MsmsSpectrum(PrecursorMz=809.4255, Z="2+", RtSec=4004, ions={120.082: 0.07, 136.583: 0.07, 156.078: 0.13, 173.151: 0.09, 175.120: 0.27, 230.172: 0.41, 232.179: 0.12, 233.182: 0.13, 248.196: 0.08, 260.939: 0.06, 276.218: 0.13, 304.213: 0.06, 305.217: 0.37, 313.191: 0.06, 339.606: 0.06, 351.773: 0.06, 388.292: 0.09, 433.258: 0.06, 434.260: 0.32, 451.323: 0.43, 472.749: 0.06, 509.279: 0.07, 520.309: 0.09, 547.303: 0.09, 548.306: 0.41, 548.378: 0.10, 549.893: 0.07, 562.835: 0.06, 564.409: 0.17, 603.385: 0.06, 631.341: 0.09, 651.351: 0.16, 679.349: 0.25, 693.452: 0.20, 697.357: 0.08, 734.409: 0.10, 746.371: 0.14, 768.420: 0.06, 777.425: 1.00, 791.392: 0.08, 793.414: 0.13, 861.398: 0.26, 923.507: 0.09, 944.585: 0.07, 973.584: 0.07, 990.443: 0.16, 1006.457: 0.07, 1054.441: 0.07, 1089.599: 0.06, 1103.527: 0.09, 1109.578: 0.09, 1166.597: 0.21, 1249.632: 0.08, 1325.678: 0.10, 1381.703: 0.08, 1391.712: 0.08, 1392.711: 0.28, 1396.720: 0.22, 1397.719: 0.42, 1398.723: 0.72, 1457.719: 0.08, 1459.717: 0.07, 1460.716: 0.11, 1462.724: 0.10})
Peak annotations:
- y1, 451.323
- y2, 564.409
- y3, 693.452
- y5, 923.507
- y7, 1109.578
- y8, 1166.597
- b2, 509.279
- b7, 1054.441
- b4-CH4SO, 631.341
- b5-CH4SO, 746.371
- b6-CH4SO, 861.398
- b7-CH4SO, 990.443
- b8-CH4SO, 1103.527
- parent-CH4SO²⁺, 777.425
- whole tag, 305.217
Best hit: [TMTpro]-M[Oxidation]GGEDDELK[TMTpro]
P(correct): 0.90
Modifications: a TMTpro tag on the N-terminus, oxidation on M1 and a TMTpro tag on K9
Formula: C55[13C]14H114N12[15N]4O25S
Backbone bonds with an ion: 6 of 8
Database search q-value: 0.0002
Protein: Nuclear inhibitor of protein phosphatase 1 (Ppp1r8, Q8R3G1)
Protein positions: 143-151
Organism: Mus musculus
Neutral mass: 1616.836 Da

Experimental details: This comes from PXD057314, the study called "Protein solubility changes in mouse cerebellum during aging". Species: Mus musculus. Conditions of this sample: run type: fraction series; material: cerebellum; fraction: 42. Proteins were proteolysed with trypsin. The measurements used Orbitrap Exploris 480 as the mass spectrometer and HCD for fragmentation.